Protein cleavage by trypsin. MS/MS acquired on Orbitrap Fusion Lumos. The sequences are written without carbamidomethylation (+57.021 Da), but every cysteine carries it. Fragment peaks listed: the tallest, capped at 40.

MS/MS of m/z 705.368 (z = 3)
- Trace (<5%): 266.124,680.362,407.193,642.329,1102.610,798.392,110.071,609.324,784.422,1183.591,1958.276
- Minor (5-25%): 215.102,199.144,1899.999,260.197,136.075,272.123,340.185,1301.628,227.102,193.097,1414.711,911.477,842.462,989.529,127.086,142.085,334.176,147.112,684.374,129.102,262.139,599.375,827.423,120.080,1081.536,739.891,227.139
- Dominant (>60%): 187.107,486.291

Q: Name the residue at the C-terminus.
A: K, lysine.

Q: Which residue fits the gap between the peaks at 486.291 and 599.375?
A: That is a gap of 113.084, so it matches leucine or isoleucine (L/I) (residue mass 113.084).

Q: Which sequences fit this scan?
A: DVGYLAQHQLFDQIPELK (prob. 0.99)

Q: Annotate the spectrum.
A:
ion	m/z
imm(H)	110.071
imm(F)	120.080
y1-H2O+	129.102
imm(Y)	136.075
y1+	147.112
a2+	187.107
b2+	215.102
PE internal	227.102
y2+	260.197
QH internal	266.124
b3+	272.123
GYL internal	334.176
IPE internal	340.185
y4+	486.291
y5+	599.375
y11++	684.374
y12-NH3++	739.891
y7+	842.462
y8+	989.529
y9+	1102.610
y16+	1899.999